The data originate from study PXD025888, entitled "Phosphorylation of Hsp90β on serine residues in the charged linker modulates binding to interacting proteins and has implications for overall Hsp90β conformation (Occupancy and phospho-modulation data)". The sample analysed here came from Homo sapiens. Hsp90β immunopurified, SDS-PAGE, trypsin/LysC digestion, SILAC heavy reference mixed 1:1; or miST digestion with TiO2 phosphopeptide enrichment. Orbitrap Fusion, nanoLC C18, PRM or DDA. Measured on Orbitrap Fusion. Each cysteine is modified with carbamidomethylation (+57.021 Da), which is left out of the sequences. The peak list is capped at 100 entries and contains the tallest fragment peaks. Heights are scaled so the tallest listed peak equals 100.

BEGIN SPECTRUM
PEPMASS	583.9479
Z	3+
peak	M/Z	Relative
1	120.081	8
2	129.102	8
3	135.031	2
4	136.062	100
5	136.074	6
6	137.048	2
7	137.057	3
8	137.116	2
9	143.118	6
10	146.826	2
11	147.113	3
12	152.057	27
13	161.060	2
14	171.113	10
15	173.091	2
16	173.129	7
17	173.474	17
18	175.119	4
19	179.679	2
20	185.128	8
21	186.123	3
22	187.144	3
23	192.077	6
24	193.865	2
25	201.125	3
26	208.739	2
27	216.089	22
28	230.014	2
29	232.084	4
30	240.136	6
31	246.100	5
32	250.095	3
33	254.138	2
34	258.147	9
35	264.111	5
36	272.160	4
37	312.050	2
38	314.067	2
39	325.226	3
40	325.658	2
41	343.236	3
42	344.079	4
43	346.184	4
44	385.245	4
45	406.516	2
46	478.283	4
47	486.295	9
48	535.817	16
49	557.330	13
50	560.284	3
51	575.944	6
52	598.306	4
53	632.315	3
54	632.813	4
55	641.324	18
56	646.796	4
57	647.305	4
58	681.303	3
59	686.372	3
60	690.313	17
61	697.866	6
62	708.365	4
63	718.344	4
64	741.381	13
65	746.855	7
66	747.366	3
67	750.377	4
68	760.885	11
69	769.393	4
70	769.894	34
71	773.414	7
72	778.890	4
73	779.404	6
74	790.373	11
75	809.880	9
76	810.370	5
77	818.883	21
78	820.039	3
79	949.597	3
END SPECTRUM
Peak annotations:
143.12,a(2)
171.11,b(2)
185.13,y(1)
240.14,b(3)-H2O
258.15,b(3)
272.16,y(2)
385.25,y(3)
486.30,y(4)
557.33,y(5)
641.32,y(12)-H3PO4^2+
646.80,y(11)^2+
647.31,y(11)^2+ isotope
681.30,y(12)-H2O^2+
686.37,y(6)
690.31,y(12)^2+
697.87,y(13)-H3PO4^2+
741.38,y(14)-H3PO4^2+
746.86,y(13)^2+
747.37,y(13)^2+ isotope
769.89,y(15)-H3PO4^2+
773.41,y(7)
790.37,y(14)^2+
809.88,y(15)-H2O^2+
810.37,y(15)-NH3^2+
818.88,y(15)^2+
Putative peptide: LGSLSAR[Label:13C(6)15N(4)]S[Phospho]DSEATISR[Label:13C(6)15N(4)] 0.80; alternatively LGSLSAR[Label:13C(6)15N(4)]SDS[Phospho]EATISR[Label:13C(6)15N(4)] 0.10; alternatively LGSLS[Phospho]AR[Label:13C(6)15N(4)]SDSEATISR[Label:13C(6)15N(4)] 0.05
Same sequence; the site is what is uncertain.
Protein's organism: Homo sapiens
Measured neutral mass: 1748.822 Da